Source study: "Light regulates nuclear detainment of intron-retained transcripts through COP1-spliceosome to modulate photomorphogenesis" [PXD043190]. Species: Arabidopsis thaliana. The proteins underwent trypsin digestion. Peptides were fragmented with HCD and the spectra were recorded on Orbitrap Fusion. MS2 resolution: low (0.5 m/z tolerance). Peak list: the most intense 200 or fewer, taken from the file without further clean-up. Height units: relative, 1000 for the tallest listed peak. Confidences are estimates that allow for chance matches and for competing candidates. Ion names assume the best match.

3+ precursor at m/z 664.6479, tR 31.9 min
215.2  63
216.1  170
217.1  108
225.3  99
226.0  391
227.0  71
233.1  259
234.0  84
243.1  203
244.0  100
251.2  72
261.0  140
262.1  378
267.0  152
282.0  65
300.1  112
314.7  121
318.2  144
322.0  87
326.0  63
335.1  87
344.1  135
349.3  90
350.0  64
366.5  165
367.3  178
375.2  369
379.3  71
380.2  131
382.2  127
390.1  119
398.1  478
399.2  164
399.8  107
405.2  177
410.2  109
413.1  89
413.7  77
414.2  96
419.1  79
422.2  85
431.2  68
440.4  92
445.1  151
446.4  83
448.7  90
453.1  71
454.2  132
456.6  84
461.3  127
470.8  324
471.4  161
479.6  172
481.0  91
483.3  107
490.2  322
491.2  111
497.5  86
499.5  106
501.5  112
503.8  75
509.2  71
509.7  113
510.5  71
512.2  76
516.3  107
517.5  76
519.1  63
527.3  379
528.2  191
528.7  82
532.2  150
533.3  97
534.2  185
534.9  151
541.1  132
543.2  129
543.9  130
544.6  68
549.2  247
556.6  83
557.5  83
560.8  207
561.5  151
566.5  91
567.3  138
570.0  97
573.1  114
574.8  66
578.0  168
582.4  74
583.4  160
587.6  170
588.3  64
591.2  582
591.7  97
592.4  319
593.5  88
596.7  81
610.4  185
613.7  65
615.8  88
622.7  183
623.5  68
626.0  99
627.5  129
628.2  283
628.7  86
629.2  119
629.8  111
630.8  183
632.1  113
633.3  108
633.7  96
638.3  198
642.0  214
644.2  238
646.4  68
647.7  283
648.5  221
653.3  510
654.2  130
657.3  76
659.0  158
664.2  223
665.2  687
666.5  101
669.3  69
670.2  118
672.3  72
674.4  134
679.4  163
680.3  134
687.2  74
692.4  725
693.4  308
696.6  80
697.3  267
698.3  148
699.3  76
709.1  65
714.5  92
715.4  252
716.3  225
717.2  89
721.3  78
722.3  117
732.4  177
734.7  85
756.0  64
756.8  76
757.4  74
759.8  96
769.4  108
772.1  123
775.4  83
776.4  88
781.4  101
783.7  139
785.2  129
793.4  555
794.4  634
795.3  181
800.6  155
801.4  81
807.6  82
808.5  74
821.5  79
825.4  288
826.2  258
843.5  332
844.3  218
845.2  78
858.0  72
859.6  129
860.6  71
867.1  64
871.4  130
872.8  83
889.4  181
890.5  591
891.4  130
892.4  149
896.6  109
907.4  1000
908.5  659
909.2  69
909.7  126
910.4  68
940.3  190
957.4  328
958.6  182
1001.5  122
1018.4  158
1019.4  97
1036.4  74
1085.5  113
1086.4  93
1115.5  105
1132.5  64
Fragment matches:
262.1,y2 +DK
375.2,y3 +L
490.2,y4 +D
591.2,y5 +T
692.4,y6 +T
793.4,y7 +T
907.4,y8 +N
454.2,y8^2
261.0,b2 +FL
398.1,b3 +H
527.3,b4 +E
628.2,b5 +T
715.4,b6 +S
843.5,b7 +Q
957.4,b8 +N
1085.5,b9 +Q
543.2,b9^2
775.4,y7-18
1132.5,y10-17
697.3,b6-18
233.1,a2
399.2,b3 isotope
491.2,y4 isotope
693.4,y6 isotope
698.3,b6-18 isotope
844.3,b7 isotope
908.5,y8 isotope
1086.4,b9 isotope
First choice: FLHETSQNQNTTTDLDK (99%)
Chemical formula: C83H130N24O33 | Precursor mass error: -0.7 ppm | Bonds covered: 14 of 16 | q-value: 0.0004 | Stretches of unproven order: F1-L2, D16-K17